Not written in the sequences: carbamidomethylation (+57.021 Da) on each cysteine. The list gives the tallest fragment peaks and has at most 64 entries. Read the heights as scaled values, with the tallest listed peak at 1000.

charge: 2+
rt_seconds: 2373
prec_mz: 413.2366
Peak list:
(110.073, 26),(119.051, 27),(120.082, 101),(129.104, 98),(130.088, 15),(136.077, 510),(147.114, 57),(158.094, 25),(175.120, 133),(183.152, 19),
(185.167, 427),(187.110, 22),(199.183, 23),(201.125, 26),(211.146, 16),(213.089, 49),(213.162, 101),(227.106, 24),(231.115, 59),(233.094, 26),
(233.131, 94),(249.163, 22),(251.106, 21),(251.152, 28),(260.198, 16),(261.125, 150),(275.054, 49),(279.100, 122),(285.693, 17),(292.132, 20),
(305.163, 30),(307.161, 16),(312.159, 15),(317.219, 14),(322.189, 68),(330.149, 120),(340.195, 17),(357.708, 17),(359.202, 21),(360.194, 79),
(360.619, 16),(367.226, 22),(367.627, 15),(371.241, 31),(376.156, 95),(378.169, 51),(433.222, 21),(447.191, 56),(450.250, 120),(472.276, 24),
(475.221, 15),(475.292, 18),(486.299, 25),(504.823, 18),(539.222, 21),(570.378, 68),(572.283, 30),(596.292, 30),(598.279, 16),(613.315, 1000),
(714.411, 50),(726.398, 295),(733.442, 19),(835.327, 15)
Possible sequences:
- VLYQFR	99%
Molecular formula: C40H60N10O9; Backbone bonds with an ion: 5 of 5; Protein's organism: Homo sapiens
Identified fragments: 120.082 -> imm. F, 136.077 -> imm. Y, 158.094 -> y1-NH3, 175.120 -> y1, 185.167 -> a2, 213.162 -> b2, 292.132 -> internal YQ, 305.163 -> y2-NH3, 307.161 -> y4(2+), 322.189 -> y2, 433.222 -> y3-NH3, 450.250 -> y3, 596.292 -> y4-NH3, 613.315 -> y4, 726.398 -> y5

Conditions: Sample source (organism): Homo sapiens. For digestion, trypsin was used. Ions fragmented via HCD.